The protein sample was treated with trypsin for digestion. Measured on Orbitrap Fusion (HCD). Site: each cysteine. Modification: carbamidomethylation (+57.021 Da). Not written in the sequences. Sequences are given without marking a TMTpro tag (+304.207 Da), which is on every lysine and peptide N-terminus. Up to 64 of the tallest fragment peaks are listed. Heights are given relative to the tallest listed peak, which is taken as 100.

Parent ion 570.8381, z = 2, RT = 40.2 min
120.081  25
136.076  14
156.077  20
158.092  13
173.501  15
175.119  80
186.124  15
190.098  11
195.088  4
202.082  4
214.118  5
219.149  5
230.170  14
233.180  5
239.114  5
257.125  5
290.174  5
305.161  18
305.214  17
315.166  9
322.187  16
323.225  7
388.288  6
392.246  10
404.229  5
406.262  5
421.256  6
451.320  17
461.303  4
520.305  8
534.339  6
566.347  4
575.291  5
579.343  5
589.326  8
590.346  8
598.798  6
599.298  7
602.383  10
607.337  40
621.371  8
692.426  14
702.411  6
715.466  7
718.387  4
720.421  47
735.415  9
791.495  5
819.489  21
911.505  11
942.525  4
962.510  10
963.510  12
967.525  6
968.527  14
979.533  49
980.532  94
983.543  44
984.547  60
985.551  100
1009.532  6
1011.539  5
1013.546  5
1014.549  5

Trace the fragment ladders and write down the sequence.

Precursor (2+) at m/z 570.8381: neutral mass 1139.662 Da.

Starting from water plus a proton (19.018), the y series reads from the C-terminus:
y1 175.119: +156.101 = R
y2 322.187: +147.068 = F
y3 421.256: +99.069 = V
y4 534.339: +113.083 = L/I
y5 621.371: +87.032 = S
y6 735.415: +114.044 = N
The last y ion falls 405.25 short of MH+, which corresponds to T with the terminal +304.21

b-ion series, N-terminus onward, starting at 1.007 (a proton):
b1 406.262: +405.255 = T with the terminal +304.21
b2 520.305: +114.043 = N
b3 607.337: +87.032 = S
b4 720.421: +113.084 = L/I
b5 819.489: +99.068 = V
From the last b ion up to MH+ less water: 303.17 = a gap consistent with F + R

The matching peptide is TNSLVFR; 1139.662 Da is its calculated mass. The ladders do not distinguish L from I.

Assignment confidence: very strong, 99%
Marked peaks:
120.081  imm. F
158.092  y1-NH3
175.119  y1
305.161  y2-NH3
305.214  tag ion
315.166  int. NSL
322.187  y2
404.229  y3-NH3
406.262  b1
421.256  y3
520.305  b2
534.339  y4
579.343  a3
589.326  b3-H2O
607.337  b3
621.371  y5
692.426  a4
702.411  b4-H2O
718.387  y6-NH3
720.421  b4
735.415  y6
791.495  a5
819.489  b5